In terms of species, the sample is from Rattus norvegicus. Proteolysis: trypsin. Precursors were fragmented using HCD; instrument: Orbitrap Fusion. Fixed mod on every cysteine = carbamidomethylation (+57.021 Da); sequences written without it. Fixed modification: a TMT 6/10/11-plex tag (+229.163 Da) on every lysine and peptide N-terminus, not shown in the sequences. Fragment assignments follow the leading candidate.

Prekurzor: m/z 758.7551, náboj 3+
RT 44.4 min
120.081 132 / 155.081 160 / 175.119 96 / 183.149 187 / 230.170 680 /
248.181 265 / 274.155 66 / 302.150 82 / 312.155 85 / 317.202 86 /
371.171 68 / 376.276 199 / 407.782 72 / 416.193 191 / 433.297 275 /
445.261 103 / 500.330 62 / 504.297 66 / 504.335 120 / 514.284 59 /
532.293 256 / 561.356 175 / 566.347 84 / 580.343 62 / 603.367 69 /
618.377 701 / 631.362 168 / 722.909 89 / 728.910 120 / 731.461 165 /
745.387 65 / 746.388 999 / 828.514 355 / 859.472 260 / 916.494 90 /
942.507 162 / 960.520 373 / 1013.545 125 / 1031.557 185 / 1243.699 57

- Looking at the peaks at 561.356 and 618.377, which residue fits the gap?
  The match is glycine (G): gap 57.021, residue mass 57.021.

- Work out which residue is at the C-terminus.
  Lysine, K.

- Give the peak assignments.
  [(376.28, "y1 +K"), (433.30, "y2 +G"), (504.34, "y3 +A"), (561.36, "y4 +G"), (618.38, "y5 +G"), (731.46, "y6 +L"), (828.51, "y7 +P"), (1243.70, "y11"), (317.20, "b1 +S"), (445.26, "b2 +Q"), (532.29, "b3 +S"), (631.36, "b4 +V"), (746.39, "b5 +D"), (859.47, "b6 +I"), (960.52, "b7 +T"), (1031.56, "b8 +A"), (514.28, "b3-H2O"), (942.51, "b7-H2O"), (1013.55, "b8-H2O"), (504.30, "a3"), (603.37, "a4"), (155.08, "PG internal"), (302.15, "PGF internal"), (416.19, "PGFN internal"), (120.08, "F immonium"), (230.17, "cleaved tag")]

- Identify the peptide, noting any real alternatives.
    SQSVDITAPGFNPLGGAGK (confidence 99%)